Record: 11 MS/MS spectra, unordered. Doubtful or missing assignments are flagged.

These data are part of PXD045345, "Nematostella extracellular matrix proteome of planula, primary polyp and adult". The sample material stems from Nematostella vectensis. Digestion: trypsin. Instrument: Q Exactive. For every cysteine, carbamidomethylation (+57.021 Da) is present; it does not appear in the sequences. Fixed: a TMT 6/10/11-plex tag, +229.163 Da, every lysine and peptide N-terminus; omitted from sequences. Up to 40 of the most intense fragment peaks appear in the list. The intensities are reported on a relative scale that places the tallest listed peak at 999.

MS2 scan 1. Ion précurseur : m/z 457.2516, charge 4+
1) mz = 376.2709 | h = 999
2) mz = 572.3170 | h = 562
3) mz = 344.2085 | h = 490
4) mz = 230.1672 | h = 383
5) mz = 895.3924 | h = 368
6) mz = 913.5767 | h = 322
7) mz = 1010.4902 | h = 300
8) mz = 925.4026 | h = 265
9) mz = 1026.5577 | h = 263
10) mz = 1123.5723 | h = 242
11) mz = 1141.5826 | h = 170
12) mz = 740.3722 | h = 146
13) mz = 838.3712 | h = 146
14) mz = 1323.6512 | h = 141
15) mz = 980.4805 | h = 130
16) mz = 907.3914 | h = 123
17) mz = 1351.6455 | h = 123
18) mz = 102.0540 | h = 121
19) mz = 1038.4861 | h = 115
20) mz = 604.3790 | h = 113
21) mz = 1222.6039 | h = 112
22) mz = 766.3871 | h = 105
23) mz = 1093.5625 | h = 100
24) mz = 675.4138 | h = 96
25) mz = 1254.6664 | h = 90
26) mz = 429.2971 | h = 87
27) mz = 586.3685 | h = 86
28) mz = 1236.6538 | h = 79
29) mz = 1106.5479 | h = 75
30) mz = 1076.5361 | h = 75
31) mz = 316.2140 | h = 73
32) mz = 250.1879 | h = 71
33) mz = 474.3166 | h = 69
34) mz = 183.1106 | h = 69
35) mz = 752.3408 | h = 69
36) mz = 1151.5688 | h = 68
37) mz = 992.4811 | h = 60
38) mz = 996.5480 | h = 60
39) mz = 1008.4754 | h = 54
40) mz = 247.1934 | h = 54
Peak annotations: immonium E at 102.05, whole tag at 230.17, a1 at 316.21, b1 at 344.21, y1 at 376.27, a2 at 429.30, b3 at 572.32, y3-H2O at 586.37, y3 at 604.38, y4 at 675.41, b5 at 838.37, b6-H2O at 907.39, b6 at 925.40, a7 at 1010.49, b7 at 1038.49, y8-H2O at 1123.57, y8 at 1141.58, b8 at 1151.57, b9 at 1222.60, y9-H2O at 1236.65, y9 at 1254.67, a10 at 1323.65, b10 at 1351.65
Proposed sequence: NLDLDSIIAEVK with a calcium ion in place of two protons (+37.947 Da) (unlocalised) (0.90)

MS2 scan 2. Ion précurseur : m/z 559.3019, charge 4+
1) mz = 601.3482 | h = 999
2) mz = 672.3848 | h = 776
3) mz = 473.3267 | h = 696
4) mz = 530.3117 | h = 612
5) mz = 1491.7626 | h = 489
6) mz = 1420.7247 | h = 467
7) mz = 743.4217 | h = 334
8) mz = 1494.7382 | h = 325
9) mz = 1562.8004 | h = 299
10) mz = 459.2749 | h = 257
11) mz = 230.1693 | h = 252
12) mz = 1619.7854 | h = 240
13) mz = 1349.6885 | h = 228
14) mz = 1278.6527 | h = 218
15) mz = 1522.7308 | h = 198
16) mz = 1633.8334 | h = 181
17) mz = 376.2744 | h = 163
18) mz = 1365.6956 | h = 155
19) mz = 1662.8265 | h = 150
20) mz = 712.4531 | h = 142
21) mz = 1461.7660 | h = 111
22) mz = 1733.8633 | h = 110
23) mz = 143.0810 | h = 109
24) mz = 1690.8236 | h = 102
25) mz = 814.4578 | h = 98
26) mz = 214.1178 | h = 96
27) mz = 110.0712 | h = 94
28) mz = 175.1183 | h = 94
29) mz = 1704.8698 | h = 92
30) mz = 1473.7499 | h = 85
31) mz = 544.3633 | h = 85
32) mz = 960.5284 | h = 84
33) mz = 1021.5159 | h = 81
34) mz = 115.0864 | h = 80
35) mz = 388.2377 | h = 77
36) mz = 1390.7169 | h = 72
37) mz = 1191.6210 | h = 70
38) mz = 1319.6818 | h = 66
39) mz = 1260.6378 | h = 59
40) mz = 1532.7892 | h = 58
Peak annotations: internal-AA-CO at 115.09, internal-AA at 143.08, internal-AAA at 214.12, whole tag at 230.17, y1 at 376.27, b2 at 388.24, b3 at 459.27, y2 at 473.33, b4 at 530.31, y3 at 544.36, b5 at 601.35, b6 at 672.38, y5 at 712.45, b7 at 743.42, b8 at 814.46, y8 at 1021.52, y10 at 1191.62, y11-H2O at 1260.64, y11 at 1278.65, y12 at 1349.69, y13 at 1420.72, y14-H2O at 1473.75, y14 at 1491.76, a16 at 1494.74, b16 at 1522.73, y15 at 1562.80, b17 at 1619.79, y16 at 1633.83, a18 at 1662.83, b18 at 1690.82, y17 at 1704.87
Proposed sequence: SAAAAAAAAASAVAAEPAAPK, carrying a calcium ion in place of two protons (+37.947 Da) at an undetermined site (0.90)
Protein match: Small ribosomal subunit protein uS5 (NEMVEDRAFT_v1g178799, A7RJJ7)

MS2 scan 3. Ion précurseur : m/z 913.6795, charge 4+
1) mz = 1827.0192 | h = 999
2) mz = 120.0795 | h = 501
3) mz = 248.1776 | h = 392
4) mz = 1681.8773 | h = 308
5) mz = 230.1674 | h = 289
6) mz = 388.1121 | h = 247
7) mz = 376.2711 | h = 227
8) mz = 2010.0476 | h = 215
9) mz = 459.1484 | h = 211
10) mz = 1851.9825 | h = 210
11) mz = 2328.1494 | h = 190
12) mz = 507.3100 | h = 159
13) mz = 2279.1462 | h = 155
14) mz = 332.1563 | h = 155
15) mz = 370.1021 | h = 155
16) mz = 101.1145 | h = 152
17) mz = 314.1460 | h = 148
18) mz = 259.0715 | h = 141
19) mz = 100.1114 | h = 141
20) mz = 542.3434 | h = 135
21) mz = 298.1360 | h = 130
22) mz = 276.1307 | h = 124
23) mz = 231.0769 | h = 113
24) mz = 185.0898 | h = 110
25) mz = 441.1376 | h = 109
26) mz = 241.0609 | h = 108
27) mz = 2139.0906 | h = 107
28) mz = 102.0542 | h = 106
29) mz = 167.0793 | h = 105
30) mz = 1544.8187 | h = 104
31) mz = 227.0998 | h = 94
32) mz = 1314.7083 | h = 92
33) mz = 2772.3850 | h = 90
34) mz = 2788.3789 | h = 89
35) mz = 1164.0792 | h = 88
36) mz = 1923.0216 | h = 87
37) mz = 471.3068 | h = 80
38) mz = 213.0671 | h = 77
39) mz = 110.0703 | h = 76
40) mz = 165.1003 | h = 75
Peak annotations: immonium E at 102.05, immonium H at 110.07, immonium F at 120.08, y1 at 376.27, y2 at 507.31
Proposed sequence: CPEAM[Oxidation]FQPSFLGMESAGIHETTYNSIMK selected as M+1 (0.20); alternatively CPEAM[Oxidation]FQPSFLGMESAGIHETTYN[Deamidated]SIMK (0.15); alternatively CPEAM[Oxidation]FQ[Deamidated]PSFLGMESAGIHETTYNSIMK (0.05); alternatively other (0.60)
A deamidated peptide is hard to tell from a heavier isotope of the unmodified one.

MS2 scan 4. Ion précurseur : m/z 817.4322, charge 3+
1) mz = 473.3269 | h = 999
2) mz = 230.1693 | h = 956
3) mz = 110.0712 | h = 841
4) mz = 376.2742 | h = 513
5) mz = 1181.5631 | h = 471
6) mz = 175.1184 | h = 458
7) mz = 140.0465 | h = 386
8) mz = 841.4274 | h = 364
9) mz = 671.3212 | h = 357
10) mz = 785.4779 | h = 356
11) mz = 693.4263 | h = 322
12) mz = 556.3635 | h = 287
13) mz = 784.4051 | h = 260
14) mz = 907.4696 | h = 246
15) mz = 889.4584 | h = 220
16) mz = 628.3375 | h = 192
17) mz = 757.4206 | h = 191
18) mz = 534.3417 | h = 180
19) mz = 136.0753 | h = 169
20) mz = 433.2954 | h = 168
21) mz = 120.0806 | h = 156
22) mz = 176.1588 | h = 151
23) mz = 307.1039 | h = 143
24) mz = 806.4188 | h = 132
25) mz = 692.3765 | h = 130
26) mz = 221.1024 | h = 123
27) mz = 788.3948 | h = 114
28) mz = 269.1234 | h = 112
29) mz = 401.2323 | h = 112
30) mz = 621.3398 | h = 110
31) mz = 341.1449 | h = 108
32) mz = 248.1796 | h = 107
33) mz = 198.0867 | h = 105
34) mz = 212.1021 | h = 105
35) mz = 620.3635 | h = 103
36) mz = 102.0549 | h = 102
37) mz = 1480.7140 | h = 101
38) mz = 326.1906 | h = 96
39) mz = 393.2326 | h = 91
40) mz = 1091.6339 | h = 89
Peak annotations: immonium E at 102.05, immonium H at 110.07, immonium Y at 136.08, internal-PN at 212.10, whole tag at 230.17, internal-GPN at 269.12, internal-PNE at 341.14, y1 at 376.27, b1 at 393.23, y2 at 473.33, y3-CH4SO at 556.36, y3 at 620.36, b3 at 671.32, y4-CH4SO at 693.43, y4 at 757.42, b4 at 784.41, b5 at 841.43, y8-CH4SO at 1091.63, b8 at 1181.56, b11 at 1480.71
Proposed sequence: YYDLGPNEIGELVHM[Oxidation]PK selected as M+1 (0.98)
Share of listed intensity explained: 64%; Protein match: U5 small nuclear ribonucleoprotein 200 kDa helicase (NEMVEDRAFT_v1g158557, A7RH22)

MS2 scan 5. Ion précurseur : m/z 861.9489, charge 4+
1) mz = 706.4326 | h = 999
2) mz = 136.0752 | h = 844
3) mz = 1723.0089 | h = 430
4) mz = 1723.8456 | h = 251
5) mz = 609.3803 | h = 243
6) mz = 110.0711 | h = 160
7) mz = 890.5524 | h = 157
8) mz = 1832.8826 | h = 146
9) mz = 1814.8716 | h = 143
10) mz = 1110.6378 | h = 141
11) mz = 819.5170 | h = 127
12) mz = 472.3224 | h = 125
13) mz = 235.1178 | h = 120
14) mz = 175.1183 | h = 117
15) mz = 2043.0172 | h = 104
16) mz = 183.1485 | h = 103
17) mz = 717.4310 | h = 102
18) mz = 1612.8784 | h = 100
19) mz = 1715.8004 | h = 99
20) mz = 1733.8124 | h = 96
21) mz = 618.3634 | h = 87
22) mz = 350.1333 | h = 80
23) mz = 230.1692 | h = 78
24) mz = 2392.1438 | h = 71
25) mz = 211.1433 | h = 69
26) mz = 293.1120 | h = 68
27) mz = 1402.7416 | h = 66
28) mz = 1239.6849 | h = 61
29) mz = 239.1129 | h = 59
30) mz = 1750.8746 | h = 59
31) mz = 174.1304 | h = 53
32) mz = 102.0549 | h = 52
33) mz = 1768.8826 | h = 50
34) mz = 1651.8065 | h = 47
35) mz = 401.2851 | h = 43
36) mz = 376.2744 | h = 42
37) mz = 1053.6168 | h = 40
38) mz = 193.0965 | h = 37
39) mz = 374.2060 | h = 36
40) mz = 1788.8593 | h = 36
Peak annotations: immonium E at 102.05, immonium H at 110.07, immonium Y at 136.08, y1 at 175.12, internal-PI-CO at 183.15, internal-PI at 211.14, whole tag at 230.17, internal-PH at 235.12, internal-TH at 239.11, internal-YE at 293.11, internal-YEG at 350.13, internal-PIY at 374.21, y3 at 401.29, y4 at 472.32, y5 at 609.38, y6 at 706.43, y7 at 819.52, y8 at 890.55, y9 at 1053.62, y10 at 1110.64, y11 at 1239.68, y12 at 1402.74, y14 at 1612.88, b15-H2O at 1715.80, b15 at 1733.81, b16-H2O at 1814.87, b16 at 1832.88, b18 at 2043.02, b21 at 2392.14
Proposed sequence: TTGIVM[Dioxidation]DSGDGVTHTVPIYEGYALPHAILR (0.20); alternatively TTGIVM[Dioxidation]DSGDGVTHTVPIYEGYALPHAIIR (0.20); alternatively other (0.60)
Mass alone cannot separate the I and L versions.

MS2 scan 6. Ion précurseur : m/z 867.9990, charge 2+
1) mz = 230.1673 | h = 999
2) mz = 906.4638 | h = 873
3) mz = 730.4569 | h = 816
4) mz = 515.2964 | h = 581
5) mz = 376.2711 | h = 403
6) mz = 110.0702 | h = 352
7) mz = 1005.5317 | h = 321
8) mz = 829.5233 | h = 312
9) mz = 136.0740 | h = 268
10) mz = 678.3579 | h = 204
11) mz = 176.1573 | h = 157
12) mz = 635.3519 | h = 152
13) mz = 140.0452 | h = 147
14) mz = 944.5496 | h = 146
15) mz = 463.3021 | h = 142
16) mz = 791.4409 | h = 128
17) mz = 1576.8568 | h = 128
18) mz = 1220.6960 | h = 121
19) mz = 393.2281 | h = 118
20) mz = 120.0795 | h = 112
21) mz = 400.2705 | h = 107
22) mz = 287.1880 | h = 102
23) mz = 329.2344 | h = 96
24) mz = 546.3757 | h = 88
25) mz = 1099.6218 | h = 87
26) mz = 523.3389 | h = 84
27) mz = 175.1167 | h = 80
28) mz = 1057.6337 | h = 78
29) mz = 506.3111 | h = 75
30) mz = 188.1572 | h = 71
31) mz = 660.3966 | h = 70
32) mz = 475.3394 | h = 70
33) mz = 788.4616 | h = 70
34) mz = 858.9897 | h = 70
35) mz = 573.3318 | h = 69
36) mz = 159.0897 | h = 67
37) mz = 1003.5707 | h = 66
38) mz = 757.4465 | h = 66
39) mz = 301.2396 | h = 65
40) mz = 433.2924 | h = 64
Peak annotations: immonium F at 120.08, immonium Y at 136.07, whole tag at 230.17, y1 at 376.27, b1 at 393.23, y2 at 433.29, b2 at 506.31, y3 at 546.38, b3 at 635.35, y5-NH3 at 791.44, y8 at 1099.62
Proposed sequence: YIEPPPFDLGK selected as M+1 (0.99)
Share of listed intensity explained: 31%

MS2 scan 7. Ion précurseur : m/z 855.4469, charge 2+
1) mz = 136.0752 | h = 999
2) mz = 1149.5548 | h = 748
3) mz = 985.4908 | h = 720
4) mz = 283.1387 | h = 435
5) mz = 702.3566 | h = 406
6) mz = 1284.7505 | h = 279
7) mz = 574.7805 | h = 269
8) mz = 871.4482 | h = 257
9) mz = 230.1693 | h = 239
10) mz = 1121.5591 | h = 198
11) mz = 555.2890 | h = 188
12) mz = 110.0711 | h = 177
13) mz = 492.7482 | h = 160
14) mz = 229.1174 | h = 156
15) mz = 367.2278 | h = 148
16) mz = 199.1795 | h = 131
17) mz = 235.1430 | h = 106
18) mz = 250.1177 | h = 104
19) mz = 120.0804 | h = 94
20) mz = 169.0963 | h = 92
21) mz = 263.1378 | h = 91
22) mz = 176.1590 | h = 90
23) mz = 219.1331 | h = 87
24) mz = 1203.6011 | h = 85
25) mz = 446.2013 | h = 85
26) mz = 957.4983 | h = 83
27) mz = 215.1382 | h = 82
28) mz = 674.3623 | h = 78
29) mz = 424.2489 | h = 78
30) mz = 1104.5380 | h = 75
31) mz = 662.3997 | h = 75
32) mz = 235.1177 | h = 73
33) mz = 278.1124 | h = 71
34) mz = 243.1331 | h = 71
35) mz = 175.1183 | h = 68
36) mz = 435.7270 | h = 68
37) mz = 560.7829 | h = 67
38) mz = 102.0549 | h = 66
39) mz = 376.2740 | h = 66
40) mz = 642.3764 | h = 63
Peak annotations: immonium E at 102.05, immonium H at 110.07, immonium F at 120.08, immonium Y at 136.08, y2 at 219.13, whole tag at 230.17, internal-PAN at 283.14, b1 at 367.23, b2 at 424.25, b6++ at 435.73, internal-PANY at 446.20, b7++ at 492.75, b3 at 555.29, a4 at 674.36, b4 at 702.36
Proposed sequence: HGMFPANYVEIIS selected as M+3 (0.99)
Share of listed intensity explained: 45%; Protein match: Drebrin-like protein (NEMVEDRAFT_v1g137751, A7SYD1)

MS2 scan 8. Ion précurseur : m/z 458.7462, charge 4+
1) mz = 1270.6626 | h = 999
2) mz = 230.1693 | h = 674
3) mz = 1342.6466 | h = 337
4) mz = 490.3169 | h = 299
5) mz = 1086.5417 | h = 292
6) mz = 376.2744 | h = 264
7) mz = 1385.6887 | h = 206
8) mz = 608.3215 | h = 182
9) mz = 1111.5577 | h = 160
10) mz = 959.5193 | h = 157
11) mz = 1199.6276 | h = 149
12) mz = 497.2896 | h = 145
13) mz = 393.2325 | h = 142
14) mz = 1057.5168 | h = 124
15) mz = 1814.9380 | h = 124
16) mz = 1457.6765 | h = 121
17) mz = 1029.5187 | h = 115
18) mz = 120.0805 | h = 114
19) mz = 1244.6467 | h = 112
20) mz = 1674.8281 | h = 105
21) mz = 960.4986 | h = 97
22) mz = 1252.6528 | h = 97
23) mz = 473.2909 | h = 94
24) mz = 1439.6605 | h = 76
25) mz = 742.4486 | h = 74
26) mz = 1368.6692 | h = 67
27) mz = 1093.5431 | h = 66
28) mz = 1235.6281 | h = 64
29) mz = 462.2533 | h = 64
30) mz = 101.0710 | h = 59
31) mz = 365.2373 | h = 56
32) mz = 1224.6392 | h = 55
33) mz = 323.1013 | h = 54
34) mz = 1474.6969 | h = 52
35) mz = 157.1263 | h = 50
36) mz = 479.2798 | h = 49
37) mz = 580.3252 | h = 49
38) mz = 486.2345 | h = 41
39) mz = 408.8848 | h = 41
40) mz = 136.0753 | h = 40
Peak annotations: immonium Q at 101.07, immonium Y at 136.08, whole tag at 230.17, a1 at 365.24, y1 at 376.27, b1 at 393.23, b2-H2O at 462.25, y2-NH3 at 473.29, y2 at 490.32, a3 at 580.33, b3 at 608.32, y8-H2O at 1093.54, y8 at 1111.56, y9 at 1224.64, b10 at 1342.65, b11-NH3 at 1439.66
Proposed sequence: YSQILANGLDNK + a calcium ion in place of two protons (+37.947 Da) (site open) (0.40); alternatively other (0.60)

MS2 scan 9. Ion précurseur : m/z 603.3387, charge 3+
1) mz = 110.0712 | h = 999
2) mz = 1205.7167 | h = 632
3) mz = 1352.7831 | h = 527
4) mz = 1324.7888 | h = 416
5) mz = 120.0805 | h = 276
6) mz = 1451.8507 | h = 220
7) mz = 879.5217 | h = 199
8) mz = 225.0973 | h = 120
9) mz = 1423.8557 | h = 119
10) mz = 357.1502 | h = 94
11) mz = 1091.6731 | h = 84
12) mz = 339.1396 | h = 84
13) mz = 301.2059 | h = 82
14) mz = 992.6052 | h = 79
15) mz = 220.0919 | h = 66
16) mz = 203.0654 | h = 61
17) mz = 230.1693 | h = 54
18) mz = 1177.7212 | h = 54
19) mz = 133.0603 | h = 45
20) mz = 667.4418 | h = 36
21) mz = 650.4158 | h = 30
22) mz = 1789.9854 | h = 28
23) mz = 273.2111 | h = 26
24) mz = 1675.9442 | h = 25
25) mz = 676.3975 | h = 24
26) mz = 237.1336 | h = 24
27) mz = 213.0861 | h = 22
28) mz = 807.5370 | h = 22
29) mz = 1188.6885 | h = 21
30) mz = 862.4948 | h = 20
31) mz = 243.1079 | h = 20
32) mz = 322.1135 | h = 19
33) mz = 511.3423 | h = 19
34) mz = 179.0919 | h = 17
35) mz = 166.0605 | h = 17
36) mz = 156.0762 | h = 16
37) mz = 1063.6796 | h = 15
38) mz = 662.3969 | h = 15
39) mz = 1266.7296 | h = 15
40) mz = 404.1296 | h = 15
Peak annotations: immonium H at 110.07, immonium F at 120.08, y1 at 133.06, y2-NH3 at 203.07, internal-PD at 213.09, y2 at 220.09, internal-HS at 225.10, whole tag at 230.17, internal-VH at 237.13, a1 at 273.21, b1 at 301.21, y3-H2O at 339.14, y3 at 357.15, b3 at 511.34, b4-NH3 at 650.42, b4 at 667.44, b6-NH3 at 862.49, b6 at 879.52, b7 at 992.61, a8 at 1063.68, b8 at 1091.67, a9 at 1177.72, b9-NH3 at 1188.69, b9 at 1205.72, a10 at 1324.79, b10 at 1352.78, a11 at 1423.86, b11 at 1451.85, b13 at 1675.94
Proposed sequence: APIRPDLVNFVHSN (0.99)
Share of listed intensity explained: 96%; Protein match: Large ribosomal subunit protein uL4 C-terminal domain-containing protein (NEMVEDRAFT_v1g237610, A7SZ61); Termini: one end was not made by the enzyme

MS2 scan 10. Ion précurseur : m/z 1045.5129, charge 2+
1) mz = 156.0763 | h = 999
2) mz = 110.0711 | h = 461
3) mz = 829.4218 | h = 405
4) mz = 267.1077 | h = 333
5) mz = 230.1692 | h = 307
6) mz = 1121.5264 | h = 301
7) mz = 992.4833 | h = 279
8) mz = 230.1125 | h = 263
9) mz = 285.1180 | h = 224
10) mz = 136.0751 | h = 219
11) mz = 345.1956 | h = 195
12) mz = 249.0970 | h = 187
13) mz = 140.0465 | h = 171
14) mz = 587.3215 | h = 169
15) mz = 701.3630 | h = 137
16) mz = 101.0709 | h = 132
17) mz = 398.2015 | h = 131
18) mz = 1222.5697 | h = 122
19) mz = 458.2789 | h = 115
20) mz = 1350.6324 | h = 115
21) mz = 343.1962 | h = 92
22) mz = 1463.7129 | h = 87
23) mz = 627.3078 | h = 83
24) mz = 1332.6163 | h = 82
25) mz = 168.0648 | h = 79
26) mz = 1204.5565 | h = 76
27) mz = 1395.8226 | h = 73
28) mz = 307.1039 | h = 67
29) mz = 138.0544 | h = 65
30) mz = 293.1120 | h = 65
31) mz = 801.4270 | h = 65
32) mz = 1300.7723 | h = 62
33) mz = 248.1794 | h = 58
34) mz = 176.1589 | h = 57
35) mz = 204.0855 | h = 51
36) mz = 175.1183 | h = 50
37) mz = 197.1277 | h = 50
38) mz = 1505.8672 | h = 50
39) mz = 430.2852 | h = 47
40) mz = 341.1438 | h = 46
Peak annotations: immonium Q at 101.07, immonium H at 110.07, immonium Y at 136.08, y1 at 156.08, internal-TQ at 230.11, whole tag at 230.17, y2-H2O at 267.11, y2 at 285.12, internal-YE at 293.11, internal-TQI at 343.20, b1 at 345.20, y3 at 398.20, a2 at 430.29, b2 at 458.28, b3 at 587.32, y5 at 627.31, b4 at 701.36, a5 at 801.43, b5 at 829.42, b6 at 992.48, b7 at 1121.53, b8-H2O at 1204.56, b8 at 1222.57, b9-H2O at 1332.62, b9 at 1350.63, b10 at 1463.71
Proposed sequence: DIENQYETQITQIEH (0.99)
Share of listed intensity explained: 84%; Protein match: Keratin, type I cytoskeletal 9 (KRT9, P35527); Termini: one end was not made by the enzyme

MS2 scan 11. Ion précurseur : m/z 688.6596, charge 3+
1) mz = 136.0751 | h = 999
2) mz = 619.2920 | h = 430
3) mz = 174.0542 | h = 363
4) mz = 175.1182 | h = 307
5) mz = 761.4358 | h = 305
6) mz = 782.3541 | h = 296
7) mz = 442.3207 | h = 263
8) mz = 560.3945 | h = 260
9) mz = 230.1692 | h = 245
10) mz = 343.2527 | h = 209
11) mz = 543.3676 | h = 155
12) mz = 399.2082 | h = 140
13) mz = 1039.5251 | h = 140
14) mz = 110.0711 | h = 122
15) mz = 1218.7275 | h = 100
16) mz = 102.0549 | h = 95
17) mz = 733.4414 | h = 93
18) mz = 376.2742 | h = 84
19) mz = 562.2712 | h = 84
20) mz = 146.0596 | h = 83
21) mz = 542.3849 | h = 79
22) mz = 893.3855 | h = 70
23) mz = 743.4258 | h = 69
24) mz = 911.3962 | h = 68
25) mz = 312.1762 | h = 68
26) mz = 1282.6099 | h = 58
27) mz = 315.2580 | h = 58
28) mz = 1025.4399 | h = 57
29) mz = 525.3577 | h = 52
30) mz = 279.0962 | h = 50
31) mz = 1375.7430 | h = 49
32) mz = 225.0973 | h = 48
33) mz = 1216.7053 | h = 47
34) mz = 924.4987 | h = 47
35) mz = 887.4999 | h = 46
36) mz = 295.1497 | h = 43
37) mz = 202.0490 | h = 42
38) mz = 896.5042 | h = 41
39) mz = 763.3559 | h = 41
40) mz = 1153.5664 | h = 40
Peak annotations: immonium E at 102.05, immonium H at 110.07, immonium Y at 136.08, y1 at 175.12, internal-SH at 225.10, whole tag at 230.17, internal-YD at 279.10, y2-NH3 at 295.15, y2 at 312.18, a1 at 315.26, b1 at 343.25, y3 at 399.21, b2 at 442.32, b3-H2O at 525.36, b3 at 543.37, y4 at 562.27, y5 at 619.29, a4 at 733.44, b4-H2O at 743.43, b4 at 761.44, y6 at 782.35, y7-H2O at 893.39, a5 at 896.50, y7 at 911.40, b5 at 924.50, y8 at 1025.44, b6 at 1039.53, b7 at 1153.57, b8 at 1282.61
Proposed sequence: LVTW[Dioxidation]YDNEYGYSHR (0.90)
Share of listed intensity explained: 80%; Protein match: Glyceraldehyde-3-phosphate dehydrogenase (NEMVEDRAFT_v1g243086, A7S5Y2)